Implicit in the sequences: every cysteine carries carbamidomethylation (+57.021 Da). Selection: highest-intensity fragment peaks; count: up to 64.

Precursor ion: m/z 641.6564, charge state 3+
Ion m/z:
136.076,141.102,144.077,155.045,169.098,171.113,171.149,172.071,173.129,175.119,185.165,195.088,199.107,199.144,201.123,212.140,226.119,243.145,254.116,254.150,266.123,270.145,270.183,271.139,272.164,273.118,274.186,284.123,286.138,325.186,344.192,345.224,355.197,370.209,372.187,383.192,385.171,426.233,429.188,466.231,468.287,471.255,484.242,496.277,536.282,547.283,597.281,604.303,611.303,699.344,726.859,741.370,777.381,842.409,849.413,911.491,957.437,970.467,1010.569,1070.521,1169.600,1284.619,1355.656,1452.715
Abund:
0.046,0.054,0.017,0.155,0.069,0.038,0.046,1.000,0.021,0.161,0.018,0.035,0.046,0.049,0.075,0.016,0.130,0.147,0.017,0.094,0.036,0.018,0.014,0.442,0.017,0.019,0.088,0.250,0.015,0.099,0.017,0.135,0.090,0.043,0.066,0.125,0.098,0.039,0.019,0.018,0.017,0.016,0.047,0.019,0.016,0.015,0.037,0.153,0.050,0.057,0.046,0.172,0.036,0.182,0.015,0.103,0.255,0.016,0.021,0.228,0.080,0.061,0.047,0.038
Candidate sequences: {"GNVVTPADVLDTHGSDAVR": 0.99}
PTMs: none | Formula: C80H131N25O30 | Monoisotopic mass: 1921.9494 Da | Mass error: -1.0 ppm | Bond coverage: 16 of 18 | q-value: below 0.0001 | Order not shown by the fragments: G1-N2, S15-D16
Annotated peaks:
141.102  internal PA-CO
144.077  a2
155.045  b2-NH3
169.098  internal PA
171.113  internal AV
171.149  internal VV-CO
172.071  b2
173.129  internal VT-CO
175.119  y1
195.088  internal HG
199.107  internal TP
199.144  internal VV
201.123  internal VT
243.145  a3
254.116  b3-NH3
270.145  internal TPA
271.139  b3
274.186  y2
284.123  internal PAD
286.138  internal ADV
345.224  y3
370.209  b4
383.192  internal PADV
385.171  internal TPAD
471.255  b5
496.277  internal PADVL
547.283  y5
604.303  y6
611.303  internal PADVLD
726.859  y14 2+
741.370  y7
777.381  y15 2+
842.409  y8
957.437  y9
1070.521  y10
1169.600  y11
1284.619  y12
1355.656  y13
1452.715  y14

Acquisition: Organism: Microbacterium sp. Experimental condition: strain: HG3. The peptides result from digestion with trypsin. Instrument | Q Exactive HF.